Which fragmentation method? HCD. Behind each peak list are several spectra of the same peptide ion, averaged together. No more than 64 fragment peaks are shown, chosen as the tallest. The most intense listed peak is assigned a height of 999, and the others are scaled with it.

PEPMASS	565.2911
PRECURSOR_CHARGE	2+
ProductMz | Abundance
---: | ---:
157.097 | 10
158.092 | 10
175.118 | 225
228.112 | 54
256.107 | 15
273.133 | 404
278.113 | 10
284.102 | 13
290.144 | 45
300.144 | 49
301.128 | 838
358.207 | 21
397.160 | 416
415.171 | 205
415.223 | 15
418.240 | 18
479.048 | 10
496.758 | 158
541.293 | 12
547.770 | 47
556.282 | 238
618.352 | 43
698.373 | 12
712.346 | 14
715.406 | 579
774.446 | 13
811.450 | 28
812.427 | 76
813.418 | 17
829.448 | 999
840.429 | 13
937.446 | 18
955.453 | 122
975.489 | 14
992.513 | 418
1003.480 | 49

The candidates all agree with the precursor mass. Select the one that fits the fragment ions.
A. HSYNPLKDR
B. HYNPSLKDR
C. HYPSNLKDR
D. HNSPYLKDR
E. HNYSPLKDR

Answer: B

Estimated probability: 0.99
Peak assignments:
175.118  y1
290.144  y2
418.240  y3
618.352  y5
715.406  y6
358.207  y6^2+
829.448  y7
415.223  y7^2+
992.513  y8
496.758  y8^2+
301.128  b2
415.171  b3
712.346  b6
840.429  b7
955.453  b8
158.092  y1-NH3
698.373  y6-NH3
812.427  y7-NH3
975.489  y8-NH3
397.160  b3-H2O
937.446  b8-H2O
273.133  a2
556.282  precursor-H2O^2+
278.113  internal YN
541.293  internal PSLKD
813.418  y7-NH3 isotope